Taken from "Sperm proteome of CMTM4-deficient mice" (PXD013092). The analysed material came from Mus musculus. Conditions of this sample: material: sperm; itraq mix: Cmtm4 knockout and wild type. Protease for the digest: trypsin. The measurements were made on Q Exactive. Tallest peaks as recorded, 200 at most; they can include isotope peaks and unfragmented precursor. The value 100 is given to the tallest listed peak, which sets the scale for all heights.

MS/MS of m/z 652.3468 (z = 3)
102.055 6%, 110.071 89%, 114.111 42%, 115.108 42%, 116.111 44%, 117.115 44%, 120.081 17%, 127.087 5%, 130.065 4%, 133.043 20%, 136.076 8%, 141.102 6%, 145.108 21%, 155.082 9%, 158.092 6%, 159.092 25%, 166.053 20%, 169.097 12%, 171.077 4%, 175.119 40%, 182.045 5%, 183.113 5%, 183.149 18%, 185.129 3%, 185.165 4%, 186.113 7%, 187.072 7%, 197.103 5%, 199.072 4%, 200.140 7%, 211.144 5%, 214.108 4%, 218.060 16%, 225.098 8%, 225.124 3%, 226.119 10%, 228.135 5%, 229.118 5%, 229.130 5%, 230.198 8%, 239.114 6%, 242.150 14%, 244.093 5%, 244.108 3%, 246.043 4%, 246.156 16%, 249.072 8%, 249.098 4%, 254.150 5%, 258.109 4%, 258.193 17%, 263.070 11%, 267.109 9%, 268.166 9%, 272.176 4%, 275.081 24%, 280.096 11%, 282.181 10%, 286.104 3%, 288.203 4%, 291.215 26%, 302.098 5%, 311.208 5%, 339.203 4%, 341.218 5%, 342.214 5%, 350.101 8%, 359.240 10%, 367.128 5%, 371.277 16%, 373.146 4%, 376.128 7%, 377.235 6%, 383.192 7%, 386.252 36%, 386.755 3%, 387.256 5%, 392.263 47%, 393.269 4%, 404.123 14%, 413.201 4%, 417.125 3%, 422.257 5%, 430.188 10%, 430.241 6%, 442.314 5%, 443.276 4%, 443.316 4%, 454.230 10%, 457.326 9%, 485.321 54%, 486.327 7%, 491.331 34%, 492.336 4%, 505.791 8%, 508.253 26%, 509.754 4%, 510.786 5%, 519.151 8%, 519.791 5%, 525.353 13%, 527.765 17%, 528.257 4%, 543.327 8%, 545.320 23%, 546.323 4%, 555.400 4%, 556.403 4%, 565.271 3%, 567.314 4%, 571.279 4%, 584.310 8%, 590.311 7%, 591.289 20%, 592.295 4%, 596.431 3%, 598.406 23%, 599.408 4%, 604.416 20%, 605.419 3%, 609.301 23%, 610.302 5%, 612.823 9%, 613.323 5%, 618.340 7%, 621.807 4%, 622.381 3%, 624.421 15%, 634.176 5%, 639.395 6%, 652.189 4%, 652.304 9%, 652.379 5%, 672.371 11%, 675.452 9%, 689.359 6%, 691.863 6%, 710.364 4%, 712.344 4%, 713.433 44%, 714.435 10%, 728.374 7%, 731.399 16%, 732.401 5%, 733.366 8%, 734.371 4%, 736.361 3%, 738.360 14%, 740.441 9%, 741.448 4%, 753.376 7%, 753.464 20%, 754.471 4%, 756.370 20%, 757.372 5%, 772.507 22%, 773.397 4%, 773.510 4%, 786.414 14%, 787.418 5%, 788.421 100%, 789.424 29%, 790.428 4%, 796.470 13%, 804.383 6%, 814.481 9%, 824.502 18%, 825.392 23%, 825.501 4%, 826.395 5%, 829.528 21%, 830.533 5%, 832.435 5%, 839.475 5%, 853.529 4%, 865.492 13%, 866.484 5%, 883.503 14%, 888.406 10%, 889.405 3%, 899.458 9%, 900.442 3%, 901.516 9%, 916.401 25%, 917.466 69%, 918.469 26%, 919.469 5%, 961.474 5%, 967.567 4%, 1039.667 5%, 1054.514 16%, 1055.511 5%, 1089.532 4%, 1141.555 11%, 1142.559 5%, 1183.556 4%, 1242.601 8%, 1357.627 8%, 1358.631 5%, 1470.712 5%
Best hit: (+144.10)-LQVLDTSHEGWWLAR - 0.99
Error: +0.1 ppm
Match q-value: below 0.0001
Order taken from the database: none
Peak labels:
102.06 imm. E
110.07 imm. H
114.11 reporter ion
115.11 reporter ion
116.11 reporter ion
117.12 reporter ion
145.11 whole tag
158.09 y1-17
159.09 imm. W
175.12 y1
185.13 int. LA
187.07 int. EG
197.10 int. SH-28
200.14 int. QV-28
225.10 int. SH
228.14 int. QV
229.12 int. LD
229.13 y2-17
230.20 a1
239.11 int. HE-28
244.11 int. GW
246.16 y2
249.10 int. HE-18
258.19 b1
267.11 int. HE
341.22 int. QVL
342.21 y3-17
359.24 y3
386.25 b2
387.26 b2 iso1
430.19 int. GWW
457.33 a3
485.32 b3
486.33 b3 iso1
510.79 b8-18^2+
519.79 b8^2+
527.77 y8^2+
545.32 y4
546.32 y4 iso1
571.28 y9^2+
584.31 b9^2+
598.41 b4
599.41 b4 iso1
612.82 b10^2+
613.32 b10^2+ iso1
621.81 y10^2+
713.43 b5
714.44 b5 iso1
731.40 y5
732.40 y5 iso1
788.42 y6
789.42 y6 iso1
790.43 y6 iso2
796.47 b6-18
814.48 b6
883.50 b7-18
899.46 y7-18
900.44 y7-17
901.52 b7
917.47 y7
918.47 y7 iso1
919.47 y7 iso2
1054.51 y8
1055.51 y8 iso1
1141.56 y9
1142.56 y9 iso1
1242.60 y10
1357.63 y11
1358.63 y11 iso1
1470.71 y12